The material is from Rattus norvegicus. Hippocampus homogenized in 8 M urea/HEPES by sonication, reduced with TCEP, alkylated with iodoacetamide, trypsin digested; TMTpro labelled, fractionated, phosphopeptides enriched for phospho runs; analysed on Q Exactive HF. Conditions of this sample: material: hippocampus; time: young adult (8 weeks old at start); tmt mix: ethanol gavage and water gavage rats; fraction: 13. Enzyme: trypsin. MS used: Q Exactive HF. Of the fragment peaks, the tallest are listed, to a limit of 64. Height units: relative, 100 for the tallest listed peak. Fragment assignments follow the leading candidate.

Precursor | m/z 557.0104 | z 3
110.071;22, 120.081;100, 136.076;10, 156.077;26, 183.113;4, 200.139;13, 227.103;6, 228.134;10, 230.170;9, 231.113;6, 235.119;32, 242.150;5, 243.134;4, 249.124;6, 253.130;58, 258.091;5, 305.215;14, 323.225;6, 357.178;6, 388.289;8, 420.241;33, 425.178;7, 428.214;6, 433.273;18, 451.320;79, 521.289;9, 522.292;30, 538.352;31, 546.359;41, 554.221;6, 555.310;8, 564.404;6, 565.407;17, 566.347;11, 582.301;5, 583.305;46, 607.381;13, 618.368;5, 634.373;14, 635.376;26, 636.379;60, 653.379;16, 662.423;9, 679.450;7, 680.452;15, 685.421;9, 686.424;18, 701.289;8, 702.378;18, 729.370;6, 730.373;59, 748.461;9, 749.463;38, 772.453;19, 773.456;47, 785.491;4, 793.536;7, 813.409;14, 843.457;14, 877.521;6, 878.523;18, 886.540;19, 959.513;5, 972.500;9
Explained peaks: 451.320 [y1], 538.352 [y2], 685.421 [y3], 433.273 [b1], 546.359 [b2], 772.453 [b4], 120.081 [imm F], 305.215 [intact tag]
Proposed peptide: [+304.2071]-QLPEIVFSK[+304.2071], secure
Monoisotopic mass: 1668.0107 Da
Intensity explained: 26%
Backbone bonds with an ion: 6 of 8
Source protein: Protein GPR107 (Gpr107, D3ZWZ9)
Location: 139-147
Order not fixed by the main ion series: P3-E4, I5-V6